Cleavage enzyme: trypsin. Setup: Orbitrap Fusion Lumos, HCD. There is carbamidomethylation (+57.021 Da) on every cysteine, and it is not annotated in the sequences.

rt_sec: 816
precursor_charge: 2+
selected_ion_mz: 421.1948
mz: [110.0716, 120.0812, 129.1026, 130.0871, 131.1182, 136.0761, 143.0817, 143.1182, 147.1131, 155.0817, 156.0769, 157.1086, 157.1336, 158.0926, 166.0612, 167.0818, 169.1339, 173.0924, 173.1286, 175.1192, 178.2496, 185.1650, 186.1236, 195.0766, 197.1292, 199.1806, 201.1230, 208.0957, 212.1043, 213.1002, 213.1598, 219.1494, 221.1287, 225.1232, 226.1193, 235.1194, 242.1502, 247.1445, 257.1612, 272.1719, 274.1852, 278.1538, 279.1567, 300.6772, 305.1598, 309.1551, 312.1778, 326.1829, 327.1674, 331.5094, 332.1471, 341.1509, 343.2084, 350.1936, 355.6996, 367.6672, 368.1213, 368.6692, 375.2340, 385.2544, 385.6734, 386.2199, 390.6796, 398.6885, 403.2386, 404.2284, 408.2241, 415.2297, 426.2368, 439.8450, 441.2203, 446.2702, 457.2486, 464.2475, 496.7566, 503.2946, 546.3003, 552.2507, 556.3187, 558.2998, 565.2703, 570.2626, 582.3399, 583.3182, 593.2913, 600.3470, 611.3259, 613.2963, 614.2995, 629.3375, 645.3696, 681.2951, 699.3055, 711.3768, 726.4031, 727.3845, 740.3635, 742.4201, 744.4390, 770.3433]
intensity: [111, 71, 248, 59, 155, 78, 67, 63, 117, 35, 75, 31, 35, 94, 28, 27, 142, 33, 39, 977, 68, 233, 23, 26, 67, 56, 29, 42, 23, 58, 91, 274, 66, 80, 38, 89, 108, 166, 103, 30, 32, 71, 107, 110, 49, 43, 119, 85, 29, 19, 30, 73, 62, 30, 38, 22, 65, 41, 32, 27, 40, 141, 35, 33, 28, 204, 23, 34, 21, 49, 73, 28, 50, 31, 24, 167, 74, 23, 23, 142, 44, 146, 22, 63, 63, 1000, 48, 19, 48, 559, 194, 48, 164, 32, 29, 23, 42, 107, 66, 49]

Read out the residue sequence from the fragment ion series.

For precursor m/z 421.1948 and charge 2+: neutral mass 840.375 Da.

y series, C-terminal residue first, counted from water plus a proton (19.018):
y1 175.1192: +156.1014 = R
y2 312.1778: +137.0586 = H
y3 441.2203: +129.0425 = E
y4 570.2626: +129.0423 = E
y5 699.3055: +129.0429 = E
y6 770.3433: +71.0378 = A
Interval from the last y ion to the full peptide (MH+): 71.04 = A

Matched to AAEEEHR, 840.373 Da calc.

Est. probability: 99%
Annotation:
- immonium H, 110.0716
- b2, 143.0817
- y1-H2O, 157.1086
- y1-NH3, 158.0926
- y1, 175.1192
- y2, 312.1778
- y5-H2O++, 341.1509
- y6++, 385.6734
- y3, 441.2203
- y4-H2O, 552.2507
- y4, 570.2626
- y5-H2O, 681.2951
- y5, 699.3055
- y6, 770.3433